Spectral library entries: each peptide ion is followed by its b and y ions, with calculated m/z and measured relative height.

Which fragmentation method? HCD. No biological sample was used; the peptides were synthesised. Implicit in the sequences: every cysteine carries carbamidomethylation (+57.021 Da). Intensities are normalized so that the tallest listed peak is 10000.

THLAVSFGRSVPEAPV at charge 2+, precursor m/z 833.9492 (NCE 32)
<peaks>
[215.139,7900] <y2>
[239.114,10000] <b2>
[286.176,1300] <y3>
[352.198,6299] <b3>
[423.235,2900] <b4>
[512.271,1300] <y5>
[522.303,1000] <b5>
[528.783,400] <b10^2>
[578.317,600] <b11^2>
[609.336,200] <b6>
[691.365,700] <b13^2>
[726.883,400] <b14^2>
[783.425,200] <y15^2>
[854.473,100] <y8>
[911.495,700] <y9>
[969.526,200] <b9>
[1056.558,500] <b10>
[1058.563,900] <y10>
[1145.595,3899] <y11>
[1155.627,1899] <b11>
[1244.663,2200] <y12>
[1315.700,4099] <y13>
[1381.722,1600] <b13>
[1428.785,3301] <y14>
[1452.759,1300] <b14>
</peaks>

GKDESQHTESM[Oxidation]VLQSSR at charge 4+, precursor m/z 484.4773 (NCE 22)
<peaks>
[239.124,300] <y4^2>
[262.151,200] <y2>
[295.666,400] <y5^2>
[301.151,200] <b3>
[349.183,1899] <y3>
[416.172,700] <b11^3>
[449.194,200] <b12^3>
[477.242,8599] <y4>
[486.889,500] <b13^3>
[550.236,500] <b10^2>
[590.326,1100] <y5>
[623.754,5298] <b11^2>
[673.288,10000] <b12^2>
[689.394,100] <y6>
[729.830,800] <b13^2>
</peaks>

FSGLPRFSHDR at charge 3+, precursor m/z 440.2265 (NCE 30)
<peaks>
[175.119,1700] <y1>
[235.108,400] <b2>
[292.129,100] <b3>
[457.733,1700] <y7^2>
[514.275,300] <y8^2>
[542.786,5698] <y9^2>
[586.302,10000] <y10^2>
[661.305,300] <y5>
</peaks>

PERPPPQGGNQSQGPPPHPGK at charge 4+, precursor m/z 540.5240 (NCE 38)
<peaks>
[147.113,1100] <y1>
[204.134,1600] <y2>
[227.103,1200] <b2>
[240.632,1100] <b4^2>
[289.158,3000] <b5^2>
[301.187,8501] <y3>
[316.679,600] <y6^2>
[337.685,1700] <b6^2>
[365.206,1600] <y7^2>
[383.204,6201] <b3>
[393.716,400] <y8^2>
[401.714,2800] <b7^2>
[430.225,2600] <b8^2>
[438.246,1700] <y4>
[458.735,3201] <b9^2>
[480.257,1300] <b4>
[515.757,6401] <b10^2>
[535.299,3101] <y5>
[577.309,500] <b5>
[579.786,3601] <b11^2>
[623.302,1200] <b12^2>
[632.352,10000] <y6>
[674.362,500] <b6>
[729.404,5400] <y7>
[786.426,6299] <y8>
[802.421,1500] <b7>
[840.416,400] <y17^2>
[859.442,600] <b8>
[914.484,400] <y9>
[916.464,2000] <b9>
[1001.516,700] <y10>
[1030.506,1600] <b10>
[1031.514,600] <y20^2>
</peaks>

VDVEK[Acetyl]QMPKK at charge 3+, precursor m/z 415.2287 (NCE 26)
<peaks>
[147.113,2600] <y1>
[215.103,3999] <b2>
[275.208,600] <y2>
[314.171,100] <b3>
[372.261,4399] <y3>
[401.236,1600] <y6^2>
[465.758,3601] <y7^2>
[503.301,1700] <y4>
[515.292,6899] <y8^2>
[572.805,10000] <y9^2>
[631.360,1899] <y5>
[801.465,3301] <y6>
[930.508,3899] <y7>
</peaks>